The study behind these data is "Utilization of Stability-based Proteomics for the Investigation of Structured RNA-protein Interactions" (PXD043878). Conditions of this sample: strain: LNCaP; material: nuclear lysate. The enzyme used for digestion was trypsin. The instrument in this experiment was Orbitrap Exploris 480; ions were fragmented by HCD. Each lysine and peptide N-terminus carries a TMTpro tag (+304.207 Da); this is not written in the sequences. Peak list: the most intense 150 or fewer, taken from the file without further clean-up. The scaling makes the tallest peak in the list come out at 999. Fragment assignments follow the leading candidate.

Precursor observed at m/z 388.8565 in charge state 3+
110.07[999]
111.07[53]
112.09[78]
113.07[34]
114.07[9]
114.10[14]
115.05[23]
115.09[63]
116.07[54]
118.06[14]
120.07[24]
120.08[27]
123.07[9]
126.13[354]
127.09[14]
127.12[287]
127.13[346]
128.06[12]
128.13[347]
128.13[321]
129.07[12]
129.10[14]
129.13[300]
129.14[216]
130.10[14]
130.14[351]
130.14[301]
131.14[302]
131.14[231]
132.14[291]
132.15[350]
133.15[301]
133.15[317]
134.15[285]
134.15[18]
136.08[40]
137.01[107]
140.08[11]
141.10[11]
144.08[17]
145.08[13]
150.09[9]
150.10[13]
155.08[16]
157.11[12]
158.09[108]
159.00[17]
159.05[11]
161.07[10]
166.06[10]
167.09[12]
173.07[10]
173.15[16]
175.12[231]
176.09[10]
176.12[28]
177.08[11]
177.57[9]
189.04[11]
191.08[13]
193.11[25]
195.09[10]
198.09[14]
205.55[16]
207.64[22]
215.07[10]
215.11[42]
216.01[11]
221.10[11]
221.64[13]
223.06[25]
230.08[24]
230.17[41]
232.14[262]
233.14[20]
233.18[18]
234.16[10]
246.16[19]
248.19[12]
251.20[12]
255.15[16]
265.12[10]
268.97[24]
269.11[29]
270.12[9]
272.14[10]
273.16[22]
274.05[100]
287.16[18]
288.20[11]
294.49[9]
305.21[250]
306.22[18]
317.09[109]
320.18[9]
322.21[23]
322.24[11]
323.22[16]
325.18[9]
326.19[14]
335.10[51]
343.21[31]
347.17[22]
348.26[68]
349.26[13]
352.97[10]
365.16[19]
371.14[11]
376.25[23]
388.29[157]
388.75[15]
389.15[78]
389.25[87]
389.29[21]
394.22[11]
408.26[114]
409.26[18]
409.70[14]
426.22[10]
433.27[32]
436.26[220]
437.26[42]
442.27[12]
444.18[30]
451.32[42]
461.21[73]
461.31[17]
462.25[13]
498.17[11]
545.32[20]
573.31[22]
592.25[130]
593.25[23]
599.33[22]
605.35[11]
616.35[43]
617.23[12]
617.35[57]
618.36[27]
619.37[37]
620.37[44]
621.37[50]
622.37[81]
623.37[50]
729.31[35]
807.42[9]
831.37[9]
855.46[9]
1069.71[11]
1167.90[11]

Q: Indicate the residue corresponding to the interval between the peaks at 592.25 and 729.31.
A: The spacing comes out at 137.06. That corresponds to histidine (H), residue mass 137.06.

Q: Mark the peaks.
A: y1 at 175.12, y2 at 232.14, y3 at 347.17, y4 at 461.21, y5 at 592.25, y5^3 at 198.09, y6 at 729.31, y6^2 at 365.16, b1 at 436.26, b2 at 573.31, b2^2 at 287.16, b4^2 at 409.70, y1-H2O at 157.11, y1-NH3 at 158.09, y2-NH3 at 215.11, y4-NH3 at 444.18, a1 at 408.26, a2 at 545.32, internal ND at 230.08, internal HM at 269.11, internal HMND at 498.17, imm H at 110.07, imm R-NH3 at 112.09, intact tag at 305.21, tag reporter at 126.13, tag reporter at 127.12, tag reporter at 127.13, tag reporter at 128.13, tag reporter at 128.13, tag reporter at 129.13, tag reporter at 129.14, tag reporter at 130.14, tag reporter at 130.14, tag reporter at 131.14, tag reporter at 131.14, tag reporter at 132.14, tag reporter at 132.15, tag reporter at 133.15, tag reporter at 133.15, tag reporter at 134.15, tag reporter at 134.15, imm H M+1 at 111.07, y1 M+1 at 176.12, y2 M+1 at 233.14, intact tag M+1 at 306.22, a1 M+1 at 409.26, b1 M+1 at 437.26, y5 M+1 at 593.25

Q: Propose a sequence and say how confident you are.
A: MHMNDGR
Match probability: 0.99